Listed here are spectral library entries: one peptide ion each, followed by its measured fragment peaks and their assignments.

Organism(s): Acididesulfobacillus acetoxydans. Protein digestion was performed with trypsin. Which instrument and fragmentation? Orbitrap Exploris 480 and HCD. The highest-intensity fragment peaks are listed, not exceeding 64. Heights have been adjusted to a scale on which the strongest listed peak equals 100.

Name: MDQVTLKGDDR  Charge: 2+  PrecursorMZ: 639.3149
101.072  25 [imm(Q)] | 104.054  12 [imm(M)] | 110.072  5
129.103  19 | 175.120  39 [y1] | 187.107  5
199.108  8 | 200.140  6 [int(QV-CO)] | 212.103  5
219.080  6 [a2] | 221.128  7 | 227.103  10
228.134  5 [int(QV)] | 244.094  8 [int(DQ)] | 247.076  11 [b2]
290.148  59 [y2] | 355.161  11 | 375.136  50 [b3]
402.714  5 [y7(2+)] | 411.246  6 | 444.280  9
446.210  7 [a4] | 452.248  8 [y8(2+)] | 462.196  34 [y4]
474.200  9 [b4] | 506.753  9 | 507.272  15 [y9-H2O(2+)]
507.769  24 [y9-NH3(2+)] | 515.269  40 | 516.281  25 [y9(2+)]
523.778  6 | 532.289  61 | 539.301  7
557.238  7 [b5-H2O] | 573.793  19 [y10(2+)] | 575.247  6 [b5]
589.799  9 | 590.295  40 [y5] | 591.286  6
610.349  19 | 630.311  13 [prec-H2O(2+)] | 630.803  11 [prec-NH3(2+)]
633.639  9 | 633.968  8 | 670.322  5 [b6-H2O]
703.377  32 [y6] | 704.370  9 | 709.411  16
725.384  5 | 804.245  5 | 804.426  100 [y7]
818.420  10 | 837.479  13 | 893.930  5
903.494  34 [y8] | 932.464  10 | 966.510  7
988.481  18 [b9] | 1029.531  13 | 1030.520  6
1031.539  9 | 1063.555  7 | 1103.507  5 [b10]
1146.586  6 [y10]
ID confidence: 99%

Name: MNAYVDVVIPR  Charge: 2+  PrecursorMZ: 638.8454
104.054  25 [imm(M)] | 106.280  11 | 110.072  34
120.082  49 | 129.103  100 | 130.088  13
136.077  28 [imm(Y)] | 143.119  23 | 171.114  18
173.131  13 | 175.121  41 [y1] | 183.115  11
183.151  17 | 185.166  25 | 191.120  11
199.182  12 | 211.145  59 | 212.104  11
213.162  30 | 227.068  17 | 235.120  17
237.126  40 | 242.189  16 | 246.092  37 [b2]
272.174  16 [y2] | 302.102  22 | 317.131  31 [b3]
322.191  61 | 324.232  10 | 337.153  17
355.163  32 | 373.173  12 | 385.259  29 [y3]
401.169  19 | 435.170  12 | 451.231  18
482.228  13 | 534.604  15 | 566.257  23
583.397  22 [y5] | 665.329  38 | 698.428  50 [y6]
699.422  11 | 741.131  11 | 746.395  14
778.412  86 | 797.497  39 [y7] | 798.510  11
801.416  15 | 820.419  17 | 823.507  43
824.510  84 | 833.478  17 | 875.494  15
877.482  96 | 952.614  17 | 953.475  15
954.481  51 | 960.548  31 [y8] | 1031.590  30 [y9]
1033.591  19 | 1047.645  54 | 1049.628  14
1065.682  17
ID confidence: 99%